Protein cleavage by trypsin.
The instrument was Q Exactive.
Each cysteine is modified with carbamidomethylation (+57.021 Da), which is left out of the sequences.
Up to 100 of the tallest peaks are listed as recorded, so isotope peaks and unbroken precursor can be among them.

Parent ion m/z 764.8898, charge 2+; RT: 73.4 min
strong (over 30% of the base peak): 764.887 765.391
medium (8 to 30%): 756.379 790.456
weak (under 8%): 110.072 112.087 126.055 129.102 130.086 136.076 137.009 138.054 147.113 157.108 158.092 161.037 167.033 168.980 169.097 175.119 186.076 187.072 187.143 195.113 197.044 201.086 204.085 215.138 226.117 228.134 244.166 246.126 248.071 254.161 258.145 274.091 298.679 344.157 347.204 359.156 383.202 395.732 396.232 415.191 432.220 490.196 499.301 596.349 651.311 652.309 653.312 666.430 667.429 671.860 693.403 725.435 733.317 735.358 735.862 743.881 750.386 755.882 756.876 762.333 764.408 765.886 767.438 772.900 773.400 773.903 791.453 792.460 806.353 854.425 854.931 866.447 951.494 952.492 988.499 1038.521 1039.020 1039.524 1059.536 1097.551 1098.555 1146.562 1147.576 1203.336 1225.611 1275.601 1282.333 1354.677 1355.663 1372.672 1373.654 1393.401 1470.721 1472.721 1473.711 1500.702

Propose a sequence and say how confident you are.
RPESALLGGSEAGER (high, 99%)

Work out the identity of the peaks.
764.89: parent(2+), 765.39: parent(2+) isotope, 756.38: parent-NH3(2+), 756.88: parent-NH3(2+) isotope, 755.88: parent-H2O(2+), 175.12: y1, 765.89: parent(2+) 2nd isotope, 1372.67: y14, 432.22: y4, 157.11: y1-H2O, 1097.55: b11, 254.16: b2, 1098.56: b11 isotope, 112.09: Imm-R-NH3, 1146.56: y12, 1275.60: y13, 383.20: b3, 951.49: b10-NH3, 344.16: y3-NH3, 767.44: b7, 1059.54: y11, 158.09: y1-NH3, 952.49: b10-NH3 isotope, 762.33: y8, 1225.61: b13, 988.50: y10, 228.13: internal LGG, 415.19: y4-NH3

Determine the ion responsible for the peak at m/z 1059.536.
That peak, m/z 1059.536, is y11: the last 11 residues (ALLGGSEAGER), charge 1+.

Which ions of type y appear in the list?
y1, y4, y8, y10, y11, y12, y13 and y14.

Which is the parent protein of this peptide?
VGF nerve growth factor inducible (VGF, F6QHR1, Macaca mulatta), residues 281 to 295; the same sequence is also encoded elsewhere (other genes: 1).

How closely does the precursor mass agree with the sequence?
A theoretical m/z of 764.8893 puts the error at +0.6 ppm.